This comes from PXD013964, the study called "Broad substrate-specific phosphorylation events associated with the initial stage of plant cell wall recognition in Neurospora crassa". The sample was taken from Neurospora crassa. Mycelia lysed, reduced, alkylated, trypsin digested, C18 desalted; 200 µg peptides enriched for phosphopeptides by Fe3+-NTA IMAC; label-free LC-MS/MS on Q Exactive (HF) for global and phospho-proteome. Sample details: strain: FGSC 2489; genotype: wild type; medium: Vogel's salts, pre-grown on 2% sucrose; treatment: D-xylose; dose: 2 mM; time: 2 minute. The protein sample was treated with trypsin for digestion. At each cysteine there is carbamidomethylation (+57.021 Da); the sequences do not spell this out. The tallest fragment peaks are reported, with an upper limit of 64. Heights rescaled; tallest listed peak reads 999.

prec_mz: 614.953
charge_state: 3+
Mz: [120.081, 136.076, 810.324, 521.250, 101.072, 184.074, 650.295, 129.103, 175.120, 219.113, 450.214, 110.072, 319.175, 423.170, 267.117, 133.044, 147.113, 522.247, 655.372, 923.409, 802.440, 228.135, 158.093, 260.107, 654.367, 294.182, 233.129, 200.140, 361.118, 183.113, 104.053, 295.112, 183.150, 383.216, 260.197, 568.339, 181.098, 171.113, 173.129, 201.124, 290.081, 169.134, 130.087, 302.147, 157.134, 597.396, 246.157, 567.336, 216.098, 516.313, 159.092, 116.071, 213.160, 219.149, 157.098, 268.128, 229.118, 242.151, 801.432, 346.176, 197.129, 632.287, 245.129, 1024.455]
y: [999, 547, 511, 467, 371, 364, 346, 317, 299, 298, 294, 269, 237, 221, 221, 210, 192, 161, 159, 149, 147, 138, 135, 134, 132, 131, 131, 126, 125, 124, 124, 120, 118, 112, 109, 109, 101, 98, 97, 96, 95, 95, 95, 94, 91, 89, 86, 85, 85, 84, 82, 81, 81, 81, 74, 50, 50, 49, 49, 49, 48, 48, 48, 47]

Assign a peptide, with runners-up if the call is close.
#1 YMQVLSPTLCEAMSGR (99%)

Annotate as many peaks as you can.
101.07 Imm-Q; 104.05 Imm-M; 133.04 Imm-C(cam); 136.08 Imm-Y; 158.09 y1-NH3; 175.12 y1; 267.12 a2; 295.11 b2; 302.15 y3-NH3; 319.18 y3; 361.12 internal-CEA; 423.17 b3; 450.21 y4; 521.25 y5; 632.29 y6-H2O; 650.30 y6; 810.32 y7; 923.41 y8; 1024.46 y9